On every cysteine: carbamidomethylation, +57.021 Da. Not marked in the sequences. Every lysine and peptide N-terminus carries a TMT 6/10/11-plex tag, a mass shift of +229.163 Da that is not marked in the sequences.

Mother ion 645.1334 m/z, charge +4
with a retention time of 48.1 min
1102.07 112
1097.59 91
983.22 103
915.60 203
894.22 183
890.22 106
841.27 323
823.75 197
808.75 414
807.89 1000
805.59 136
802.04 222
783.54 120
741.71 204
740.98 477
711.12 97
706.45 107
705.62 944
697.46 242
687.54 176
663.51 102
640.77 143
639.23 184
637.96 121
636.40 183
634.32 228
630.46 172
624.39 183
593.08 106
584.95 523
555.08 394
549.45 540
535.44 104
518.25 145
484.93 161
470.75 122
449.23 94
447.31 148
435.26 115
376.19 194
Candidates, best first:
* ERVPSVAEAPQLRPAGTAAAK, near certain
Mods: only the fixed ones | Chemical formula: C107[13C]8H195N31[15N]2O33 | Mass error: +9.3 ppm | Explained intensity: 55% | Bond coverage: 9 of 20 | From protein: KN motif and ankyrin repeat domain-containing protein 2 (KANK2, Q63ZY3) | Position in protein: 536-556 | Measured neutral mass: 2576.504 Da
Ion assignments: 705.62: y12++, 549.45: b8++, 584.95: b9++, 740.98: y13++, 555.08: b13+++, 841.27: y15++, 697.46: b11++, 915.60: y8, 376.19: y1, 687.54: b18+++, 484.93: b7++, 447.31: y2, 518.25: y3, 640.77: precursor-H2O++++, 805.59: y14++, 470.75: y12+++, 593.08: y10++, 449.23: b6++, 1097.59: b8

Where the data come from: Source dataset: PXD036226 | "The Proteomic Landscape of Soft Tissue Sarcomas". Species sampled: Homo sapiens. Sample details: material: formalin-fixed paraffin-embedded tumour tissue; clinical group: soft tissue sarcoma; mixed: 10 sarcoma patient samples plus pooled reference; fraction: high-pH fraction 05. Enzyme used for proteolysis: trypsin. Fragmentation was carried out by CID, with Orbitrap Fusion Lumos as the instrument. Fragments were measured at unit resolution, so match them within 0.5 m/z.